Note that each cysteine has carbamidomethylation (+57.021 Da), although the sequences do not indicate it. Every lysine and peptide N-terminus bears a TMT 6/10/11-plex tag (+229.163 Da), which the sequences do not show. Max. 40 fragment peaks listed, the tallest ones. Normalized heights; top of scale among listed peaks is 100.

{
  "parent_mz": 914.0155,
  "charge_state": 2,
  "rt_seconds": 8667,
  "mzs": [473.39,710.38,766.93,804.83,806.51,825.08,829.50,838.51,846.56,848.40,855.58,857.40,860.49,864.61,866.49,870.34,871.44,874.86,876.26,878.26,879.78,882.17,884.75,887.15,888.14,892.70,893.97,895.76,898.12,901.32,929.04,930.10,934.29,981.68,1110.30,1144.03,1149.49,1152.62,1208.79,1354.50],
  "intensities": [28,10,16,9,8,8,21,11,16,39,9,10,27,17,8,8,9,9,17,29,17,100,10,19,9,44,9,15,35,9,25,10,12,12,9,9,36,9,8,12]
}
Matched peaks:
473.39 y2 +PK
846.56 y5 +EMI
981.68 b7
829.50 y5-NH3
892.70 b6-H2O
First choice: SVM(ox)LYAAEMIPK (40%); something else (60%)

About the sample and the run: organism=Homo sapiens. Experimental condition: run type: fraction series; material: hiPSC-derived pancreatic endocrine cells and adult pancreatic islets (mixed in TMT pool); extract: basic pH reversed-phase peptide fraction. Protease: trypsin. The instrument was Orbitrap Fusion, and the fragmentation method was CID. Fragments were measured at unit resolution, so match them within 0.5 m/z.